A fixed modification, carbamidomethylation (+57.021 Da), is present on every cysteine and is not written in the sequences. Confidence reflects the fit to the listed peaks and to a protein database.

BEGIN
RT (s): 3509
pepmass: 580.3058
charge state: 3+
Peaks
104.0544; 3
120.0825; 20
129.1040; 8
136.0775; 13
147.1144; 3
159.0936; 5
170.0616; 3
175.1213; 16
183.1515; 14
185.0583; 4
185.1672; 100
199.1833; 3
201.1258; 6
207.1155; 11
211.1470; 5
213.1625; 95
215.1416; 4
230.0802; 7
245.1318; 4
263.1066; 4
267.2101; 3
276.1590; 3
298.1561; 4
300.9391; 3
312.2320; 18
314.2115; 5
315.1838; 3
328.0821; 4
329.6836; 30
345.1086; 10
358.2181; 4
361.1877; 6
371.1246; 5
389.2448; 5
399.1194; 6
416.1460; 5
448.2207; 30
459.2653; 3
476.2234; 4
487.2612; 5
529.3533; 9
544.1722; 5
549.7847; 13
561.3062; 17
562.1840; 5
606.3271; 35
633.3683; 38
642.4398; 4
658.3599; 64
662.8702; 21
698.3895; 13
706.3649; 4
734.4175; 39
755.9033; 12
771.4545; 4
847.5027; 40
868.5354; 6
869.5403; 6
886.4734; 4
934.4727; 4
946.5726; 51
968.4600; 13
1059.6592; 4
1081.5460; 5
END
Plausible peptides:
- WKYDLFDLPISGER - very high
Modified residues: none
Chemical formula: C82H119N19O23
Precursor mass error: +13.2 ppm
Explained intensity: 26%
Cleavages seen: 9 of 13
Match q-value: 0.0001
Source protein: U32 family peptidase (RAK27_03605, A0AAW9JZH7)
Residues: 202-215
Taxon: Carnobacterium maltaromaticum
Residues the ladder does not order: W1-K2, Y3-L5, G12-E13
Fragment annotation: 658.3599 y6; 329.6836 y6++; 448.2207 y4; 120.0825 F immonium; 561.3062 y5; 175.1213 y1; 136.0775 Y immonium; 968.4600 b7; 361.1877 y3; 1081.5460 b8; 159.0936 W immonium; 476.2234 b7-NH3++; 706.3649 b5; 298.1561 b2-NH3; 886.4734 y8; 315.1838 b2
Probable co-eluting peptide: VLVITPFLEK, 2+, precursor 579.87. Ions: 147.1144 y1; 213.1625 b2; 276.1590 y2; 312.2320 b3; 389.2448 y3; 633.3683 y5; 734.4175 y6; 847.5027 y7; 946.5726 y8; 1059.6592 y9

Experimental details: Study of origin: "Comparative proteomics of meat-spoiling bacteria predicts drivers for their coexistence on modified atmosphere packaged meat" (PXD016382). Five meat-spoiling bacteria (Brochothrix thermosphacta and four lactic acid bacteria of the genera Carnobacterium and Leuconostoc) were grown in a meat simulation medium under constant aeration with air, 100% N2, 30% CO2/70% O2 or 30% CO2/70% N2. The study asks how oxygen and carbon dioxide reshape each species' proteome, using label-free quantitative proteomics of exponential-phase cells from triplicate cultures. Recorded for this sample: material: bacterial cells; medium: meat simulation medium; time: exponential growth phase. Peptides were produced with trypsin as the protease. Tandem mass spectra were obtained on Q Exactive HF-X by means of HCD fragmentation.